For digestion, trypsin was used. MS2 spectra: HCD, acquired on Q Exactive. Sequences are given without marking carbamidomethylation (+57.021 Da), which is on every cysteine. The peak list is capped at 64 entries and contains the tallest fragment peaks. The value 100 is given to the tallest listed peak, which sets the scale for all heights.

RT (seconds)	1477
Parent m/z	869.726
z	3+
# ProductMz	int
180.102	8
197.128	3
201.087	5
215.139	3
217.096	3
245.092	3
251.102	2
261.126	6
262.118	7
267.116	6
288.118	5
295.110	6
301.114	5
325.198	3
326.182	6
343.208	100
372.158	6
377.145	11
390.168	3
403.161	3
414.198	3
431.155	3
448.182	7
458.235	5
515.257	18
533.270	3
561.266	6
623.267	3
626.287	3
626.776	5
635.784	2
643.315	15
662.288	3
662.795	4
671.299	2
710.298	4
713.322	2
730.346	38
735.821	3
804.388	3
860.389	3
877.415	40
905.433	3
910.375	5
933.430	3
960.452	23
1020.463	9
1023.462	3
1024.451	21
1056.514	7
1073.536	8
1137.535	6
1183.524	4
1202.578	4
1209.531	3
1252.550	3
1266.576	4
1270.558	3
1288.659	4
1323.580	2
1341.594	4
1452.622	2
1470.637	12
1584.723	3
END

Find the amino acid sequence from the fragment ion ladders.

Precursor: m/z 869.726; charge: 3+; neutral mass: 2606.156 Da.

y series, read from the C-terminus, starting from water plus a proton (19.018):
y? 343.208: +324.190 = a stretch of undetermined residues
y? 458.235: +115.027 = D
y? 515.257: +57.022 = G
y? 643.315: +128.058 = Q
y? 730.346: +87.031 = S
y? 877.415: +147.069 = F
y? 1024.451: +147.036 = M(+15.99)
y? 1137.535: +113.084 = L/I
y? 1266.576: +129.041 = E
Remainder from the last y ion to MH+: 1340.59 = a stretch of undetermined residues

b ladder as read from the N-terminus, with a proton (1.007) as the base:
b2 262.118: +261.111 = a gap (could be F + N, in either order)
b3 377.145: +115.027 = D
b4 448.182: +71.037 = A
b5 561.266: +113.084 = L/I
b7 804.388: +243.122 = a gap (could be D + K, or R + S, in either order)
b8 905.433: +101.045 = T
b9 1020.463: +115.030 = D
b10 1183.524: +163.061 = Y
b11 1270.558: +87.034 = S
b12 1341.594: +71.036 = A
b13 1470.637: +129.043 = E

Reading, N- to C-terminus: [gap 261.111]DAL[gap 243.122]TDYSAELM[+15.9949]FSQGD[gap 324.190] (unresolved stretches are given as masses). L is written for L/I.

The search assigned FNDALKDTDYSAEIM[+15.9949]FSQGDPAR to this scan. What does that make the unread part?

FN weighs 261.111, for the gap of 261.111.
KD weighs 243.122, for the gap of 243.122.
PAR weighs 324.191, for the gap of 324.190.
Whole peptide: calculated 2606.159 Da, measured 2606.156.

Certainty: firm
Marked peaks:
343.208 → y3
458.235 → y4
515.257 → y5
643.315 → y6
730.346 → y7
877.415 → y8
1024.451 → y9
1137.535 → y10
1266.576 → y11
262.118 → b2
377.145 → b3
448.182 → b4
561.266 → b5
804.388 → b7
905.433 → b8
1020.463 → b9
1183.524 → b10
1270.558 → b11
635.784 → b11^2
1341.594 → b12
671.299 → b12^2
1470.637 → b13
735.821 → b13^2
325.198 → y3-18
326.182 → y3-17
626.287 → y6-17
713.322 → y7-17
860.389 → y8-17
960.452 → y9-64
1073.536 → y10-64
1202.578 → y11-64
245.092 → b2-17
431.155 → b4-17
1252.550 → b11-18
626.776 → b11-18^2
1323.580 → b12-18
1452.622 → b13-18
533.270 → a5
201.087 → internal AE
251.102 → internal YS
261.126 → internal IM[+15.9949]
267.116 → internal M[+15.9949]F-28
288.118 → internal SAE
295.110 → internal M[+15.9949]F
301.114 → internal NDA
372.158 → internal EIM[+15.9949]-18
390.168 → internal EIM[+15.9949]
414.198 → internal NDAL